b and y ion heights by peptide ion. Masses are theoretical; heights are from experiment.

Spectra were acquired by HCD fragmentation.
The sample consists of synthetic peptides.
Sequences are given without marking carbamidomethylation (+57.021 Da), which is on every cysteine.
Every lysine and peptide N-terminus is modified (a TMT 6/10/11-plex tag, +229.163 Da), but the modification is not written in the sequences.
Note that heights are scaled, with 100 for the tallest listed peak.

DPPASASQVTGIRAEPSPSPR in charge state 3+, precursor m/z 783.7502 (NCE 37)
> 175.1190|14% [y1]
> 272.1717|12% [y2]
> 345.1971|100% [b1]
> 359.2037|1% [y3]
> 442.2499|11% [b2]
> 456.2565|9% [y4]
> 539.3027|1% [b3]
> 543.2885|2% [y5]
> 583.8174|2% [y11²⁺]
> 610.3398|19% [b4]
> 634.3413|2% [y12²⁺]
> 640.3413|52% [y6]
> 683.8755|3% [y13²⁺]
> 697.3718|13% [b5]
> 747.9048|2% [y14²⁺]
> 755.4148|2% [b13²⁺]
> 768.4089|9% [b6]
> 769.3839|7% [y7]
> 791.4208|3% [y15²⁺]
> 826.9394|3% [y16²⁺]
> 840.4210|12% [y8]
> 855.4410|13% [b7]
> 870.4554|8% [y17²⁺]
> 905.9739|8% [y18²⁺]
> 947.4970|3% [b17²⁺]
> 954.5003|18% [y19²⁺]
> 983.4995|6% [b8]
> 996.5221|2% [y9]
> 1003.0267|59% [y20²⁺]
> 1039.5394|2% [b19²⁺]
> 1082.5680|2% [b9]
> 1166.6277|3% [y11]
> 1240.6371|4% [b11]
> 1267.6753|2% [y12]
> 1366.7438|5% [y13]

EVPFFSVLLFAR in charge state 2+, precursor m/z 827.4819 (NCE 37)
> 175.1190|19% [y1]
> 359.2128|100% [b1]
> 458.2812|45% [b2]
> 506.3085|6% [y4]
> 702.4024|11% [b4]
> 849.4708|9% [b5]
> 936.5028|9% [b6]
> 952.5615|12% [y8]
> 1035.5713|13% [b7]
> 1196.6826|85% [y10]
> 1261.7394|7% [b9]
> 1295.7511|21% [y11]

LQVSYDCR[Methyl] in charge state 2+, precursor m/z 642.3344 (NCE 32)
> 189.1346|6% [y1]
> 343.2543|13% [b1]
> 349.1653|100% [y2]
> 471.3128|10% [b2]
> 570.3813|7% [b3]
> 657.4133|5% [b4]
> 714.2875|4% [y5]
> 813.3560|3% [y6]
> 820.4766|2% [b5]
> 935.5035|36% [b6]
> 941.4146|5% [y7]
> 1095.5342|2% [b7]

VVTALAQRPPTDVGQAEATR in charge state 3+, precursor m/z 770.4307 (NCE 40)
> 175.1190|49% [y1]
> 276.1666|6% [y2]
> 329.2386|64% [b1]
> 347.2037|33% [y3]
> 428.3070|31% [b2]
> 476.2463|4% [y4]
> 529.3547|26% [b3]
> 534.8400|29% [b8²⁺]
> 547.2834|8% [y5]
> 572.7833|5% [y11²⁺]
> 583.3664|3% [b9²⁺]
> 600.3918|77% [b4]
> 621.3097|24% [y12²⁺]
> 675.3420|3% [y6]
> 682.4166|3% [b11²⁺]
> 699.3602|4% [y13²⁺]
> 713.4759|46% [b5]
> 732.3635|19% [y7]
> 739.9301|64% [b12²⁺]
> 763.3895|2% [y14²⁺]
> 784.5130|28% [b6]
> 789.4643|7% [b13²⁺]
> 798.9081|4% [y15²⁺]
> 817.9750|17% [b14²⁺]
> 831.4319|100% [y8]
> 855.4501|6% [y16²⁺]
> 882.0043|18% [b15²⁺]
> 890.9686|8% [y17²⁺]
> 912.5716|13% [b7]
> 917.5228|8% [b16²⁺]
> 941.4925|17% [y18²⁺]
> 946.4589|13% [y9]
> 982.0441|13% [b17²⁺]
> 991.0267|29% [y19²⁺]
> 1017.5627|4% [b18²⁺]
> 1047.5065|9% [y10]
> 1068.0865|6% [b19²⁺]
> 1144.5593|23% [y11]
> 1241.6121|86% [y12]
> 1478.8528|2% [b12]

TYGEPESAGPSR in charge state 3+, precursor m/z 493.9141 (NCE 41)
> 175.1190|24% [y1]
> 359.2037|8% [y3]
> 400.6985|9% [y8²⁺]
> 416.2252|31% [y4]
> 487.2623|24% [y5]
> 494.2812|70% [b2]
> 551.3027|58% [b3]
> 574.2944|100% [y6]
> 680.3453|49% [b4]
> 703.3369|47% [y7]
> 800.3897|80% [y8]

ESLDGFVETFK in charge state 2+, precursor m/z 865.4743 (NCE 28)
> 359.2128|29% [b1]
> 376.2757|28% [y1]
> 446.2448|13% [b2]
> 523.3442|15% [y2]
> 559.3289|15% [b3]
> 624.3918|27% [y3]
> 674.3558|100% [b4]
> 731.3773|5% [b5]
> 753.4344|18% [y4]
> 852.5028|12% [y5]
> 878.4457|12% [b6]
> 977.5141|10% [b7]
> 999.5712|3% [y6]
> 1056.5928|46% [y7]
> 1106.5568|10% [b8]
> 1171.6196|6% [y8]
> 1207.6044|4% [b9]
> 1284.7037|2% [y9]
> 1354.6729|3% [b10]
> 1371.7357|7% [y10]

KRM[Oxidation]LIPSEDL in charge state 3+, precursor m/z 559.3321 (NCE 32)
> 132.1019|94% [y1]
> 247.1288|100% [y2]
> 372.2682|9% [b2²⁺]
> 376.1714|3% [y3]
> 445.7859|6% [b3²⁺]
> 463.2035|3% [y4]
> 502.3280|29% [b4²⁺]
> 560.2562|44% [y5]
> 607.3964|3% [b6²⁺]
> 650.9124|29% [b7²⁺]
> 715.4337|65% [b8²⁺]
> 772.9471|100% [b9²⁺]

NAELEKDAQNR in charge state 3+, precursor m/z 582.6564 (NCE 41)
> 175.1190|62% [y1]
> 289.1619|8% [y2]
> 344.2131|30% [b1]
> 415.2502|21% [b2]
> 480.7748|9% [y6²⁺]
> 488.2576|100% [y4]
> 544.2928|48% [b3]
> 545.2961|18% [y7²⁺]
> 572.3423|10% [b6²⁺]
> 601.8382|5% [y8²⁺]
> 603.2845|8% [y5]
> 629.8558|59% [b7²⁺]
> 657.3769|23% [b4]
> 665.3744|13% [b8²⁺]
> 666.3595|8% [y9²⁺]
> 701.8781|9% [y10²⁺]
> 729.4036|6% [b9²⁺]
> 786.4195|39% [b5]